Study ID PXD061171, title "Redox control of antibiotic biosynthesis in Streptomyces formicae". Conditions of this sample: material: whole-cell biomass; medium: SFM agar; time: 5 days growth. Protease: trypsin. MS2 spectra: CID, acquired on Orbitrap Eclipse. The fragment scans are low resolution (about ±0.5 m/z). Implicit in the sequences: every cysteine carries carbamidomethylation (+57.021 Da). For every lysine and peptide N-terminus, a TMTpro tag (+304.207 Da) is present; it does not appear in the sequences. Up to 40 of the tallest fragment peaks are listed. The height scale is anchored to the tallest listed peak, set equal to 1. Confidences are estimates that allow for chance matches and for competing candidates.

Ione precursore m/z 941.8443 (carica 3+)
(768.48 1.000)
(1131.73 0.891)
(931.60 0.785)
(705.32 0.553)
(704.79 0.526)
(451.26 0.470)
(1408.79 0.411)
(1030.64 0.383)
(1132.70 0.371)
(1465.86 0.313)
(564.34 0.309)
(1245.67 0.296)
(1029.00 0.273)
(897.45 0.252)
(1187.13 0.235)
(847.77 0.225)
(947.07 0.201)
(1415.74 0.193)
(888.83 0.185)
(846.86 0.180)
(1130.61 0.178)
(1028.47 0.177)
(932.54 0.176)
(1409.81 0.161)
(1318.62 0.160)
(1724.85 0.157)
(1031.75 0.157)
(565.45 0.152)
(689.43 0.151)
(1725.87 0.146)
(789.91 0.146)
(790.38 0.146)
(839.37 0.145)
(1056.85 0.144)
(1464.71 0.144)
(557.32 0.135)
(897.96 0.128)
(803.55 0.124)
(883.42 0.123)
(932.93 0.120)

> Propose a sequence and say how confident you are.
VTALNQTVNYGGGDVVYGM[Oxidation]IK
Probability correct: 99%

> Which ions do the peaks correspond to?
| m/z | ion |
|---|---|
| 451.26 | y(1) |
| 564.34 | y(2) |
| 768.48 | y(4) |
| 1030.64 | y(6) |
| 1415.74 | y(11) |
| 789.91 | y(12)²⁺ |
| 846.86 | y(13)²⁺ |
| 689.43 | b(4) |
| 803.55 | b(5) |
| 1131.73 | b(8) |
| 1245.67 | b(9) |
| 1408.79 | b(10) |
| 705.32 | b(10)²⁺ |
| 1465.86 | b(11) |
| 847.77 | b(14)²⁺ |
| 897.45 | b(15)²⁺ |
| 1029.00 | b(17)²⁺ |
| 1130.61 | b(19)²⁺ |
| 1187.13 | b(20)²⁺ |
| 931.60 | b(6) or y(5) |
| 947.07 | y(15)²⁺ or b(16)²⁺ |
| 565.45 | y(2)+i |
| 1031.75 | y(6)+i |
| 1132.70 | b(8)+i |
| 1409.81 | b(10)+i |